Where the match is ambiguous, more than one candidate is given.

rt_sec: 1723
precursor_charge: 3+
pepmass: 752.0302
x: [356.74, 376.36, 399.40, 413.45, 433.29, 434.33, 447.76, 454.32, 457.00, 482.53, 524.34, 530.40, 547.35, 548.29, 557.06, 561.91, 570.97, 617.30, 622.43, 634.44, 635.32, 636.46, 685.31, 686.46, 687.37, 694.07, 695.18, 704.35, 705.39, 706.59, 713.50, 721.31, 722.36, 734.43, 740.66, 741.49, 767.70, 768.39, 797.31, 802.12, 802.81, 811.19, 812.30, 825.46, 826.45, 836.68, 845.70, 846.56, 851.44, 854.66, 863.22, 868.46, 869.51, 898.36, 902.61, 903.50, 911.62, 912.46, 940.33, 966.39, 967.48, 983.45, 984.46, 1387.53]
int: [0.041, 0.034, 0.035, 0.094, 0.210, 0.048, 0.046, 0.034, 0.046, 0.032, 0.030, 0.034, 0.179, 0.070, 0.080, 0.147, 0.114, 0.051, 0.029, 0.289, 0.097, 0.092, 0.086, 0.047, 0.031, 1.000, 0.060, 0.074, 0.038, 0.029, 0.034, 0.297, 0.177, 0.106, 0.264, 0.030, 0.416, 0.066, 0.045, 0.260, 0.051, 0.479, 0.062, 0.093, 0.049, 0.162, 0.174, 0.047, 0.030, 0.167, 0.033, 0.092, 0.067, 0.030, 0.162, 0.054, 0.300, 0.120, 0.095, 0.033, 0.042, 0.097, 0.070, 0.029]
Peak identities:
| m/z | ion |
|---|---|
| 376.36 | y1 |
| 433.29 | y2 |
| 547.35 | y3 |
| 634.44 | y4 |
| 721.31 | y5 |
| 868.46 | y6 |
| 983.45 | y7 |
| 454.32 | b2 |
| 356.74 | b5^2+ |
| 825.46 | b6 |
| 413.45 | b6^2+ |
| 570.97 | b8^2+ |
| 694.07 | b10^2+ |
| 767.70 | b11^2+ |
| 811.19 | b12^2+ |
| 854.66 | b13^2+ |
| 911.62 | b14^2+ |
| 940.33 | b15^2+ |
| 530.40 | y3-NH3 |
| 617.30 | y4-NH3 |
| 704.35 | y5-NH3 |
| 851.44 | y6-NH3 |
| 561.91 | b8-H2O^2+ |
| 802.12 | b12-H2O^2+ |
| 902.61 | b14-H2O^2+ |
| 434.33 | y2 isotope |
| 548.29 | y3 isotope |
| 635.32 | y4 isotope |
| 705.39 | y5-NH3 isotope |
| 722.36 | y5 isotope |
| 826.45 | b6 isotope |
| 984.46 | y7 isotope |
Peptide candidates: {"[TMT6plex]-SHSGNISC[Nethylmaleimide]MDFSSNGK[TMT6plex]": "99%"}
Chemical formula: C88[13C]8H150N24[15N]2O32S2
Calculated mass: 2253.0560 Da
Precursor error: +5.7 ppm
Intensity explained: 72%
Bond coverage: 11 of 15
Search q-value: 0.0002
Protein: Transducin beta-like protein 2 (Tbl2, Q9R099)
Residues: 84-99
Precursor neutral mass: 2253.069 Da

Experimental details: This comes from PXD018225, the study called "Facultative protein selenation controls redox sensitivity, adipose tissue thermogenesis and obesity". The sample was obtained from Mus musculus. Peptides were produced with trypsin as the protease. The peptide ions were fragmented by CID; the mass spectrometer was LTQ Orbitrap Velos. Low-resolution MS/MS; allow 0.5 m/z on fragment masses.